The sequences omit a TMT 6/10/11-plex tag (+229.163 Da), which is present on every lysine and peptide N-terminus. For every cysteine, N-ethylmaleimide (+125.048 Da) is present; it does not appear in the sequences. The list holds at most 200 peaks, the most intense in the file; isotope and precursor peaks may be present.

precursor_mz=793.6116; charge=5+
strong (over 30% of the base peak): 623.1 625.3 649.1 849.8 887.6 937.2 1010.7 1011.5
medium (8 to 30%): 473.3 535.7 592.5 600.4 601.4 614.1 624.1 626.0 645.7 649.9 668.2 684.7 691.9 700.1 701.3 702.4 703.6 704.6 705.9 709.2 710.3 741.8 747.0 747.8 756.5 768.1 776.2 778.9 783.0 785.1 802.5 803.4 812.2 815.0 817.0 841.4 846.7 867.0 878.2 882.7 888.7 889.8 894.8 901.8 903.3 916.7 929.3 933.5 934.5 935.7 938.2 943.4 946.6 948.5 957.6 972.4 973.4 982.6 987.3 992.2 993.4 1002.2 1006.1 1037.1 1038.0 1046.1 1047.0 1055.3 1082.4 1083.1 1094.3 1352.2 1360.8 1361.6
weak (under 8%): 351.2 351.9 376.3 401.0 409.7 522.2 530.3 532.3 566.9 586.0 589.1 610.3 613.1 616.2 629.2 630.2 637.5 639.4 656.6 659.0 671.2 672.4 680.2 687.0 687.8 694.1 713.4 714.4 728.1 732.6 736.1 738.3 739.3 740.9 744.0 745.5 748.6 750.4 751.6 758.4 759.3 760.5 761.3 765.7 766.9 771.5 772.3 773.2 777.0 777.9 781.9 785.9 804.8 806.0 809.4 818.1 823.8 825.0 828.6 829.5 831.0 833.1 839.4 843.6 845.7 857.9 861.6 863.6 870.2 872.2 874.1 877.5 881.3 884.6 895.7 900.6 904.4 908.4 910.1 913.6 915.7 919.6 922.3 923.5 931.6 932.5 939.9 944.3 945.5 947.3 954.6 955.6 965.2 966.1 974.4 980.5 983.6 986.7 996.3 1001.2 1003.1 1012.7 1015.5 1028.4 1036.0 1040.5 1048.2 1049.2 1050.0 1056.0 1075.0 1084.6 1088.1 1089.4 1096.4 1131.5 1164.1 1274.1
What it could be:
1. SAVLISSKPGCFVAGADINMLSSCTTPQEATR isolated at M+1, highly likely, 90%
Molecular formula: C165[13C]8H282N42[15N]2O55S3; Theoretical neutral mass: 3961.9993 Da; Bond coverage: 12 of 31; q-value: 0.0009; Species: Mus musculus; Residues whose order the peaks leave open: S1-L4, S6-K8, P9-G10, C11-V13, G15-A16, I18-S23, P27-R32
Marked peaks: 600.4 (b4); 623.1 (b8^2+); 700.1 (b10^2+); 701.3 (y6); 702.4 (y6 iso1); 713.4 (b5); 714.4 (b5 iso1); 802.5 (y7); 887.6 (b7 or b12^2+); 903.3 (y8); 904.4 (y8 iso1); 937.2 (b13^2+); 946.6 (y16^2+); 1010.7 (y18^2+); 1046.1 (y19^2+); 1094.3 (b17^2+); 1131.5 (y9)

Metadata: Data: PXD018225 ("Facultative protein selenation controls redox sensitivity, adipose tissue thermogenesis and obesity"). The sample comes from Mus musculus. The protease here was trypsin. Instrument used: LTQ Orbitrap Velos. Fragmentation used: CID. Fragments were measured at unit resolution, so match them within 0.5 m/z.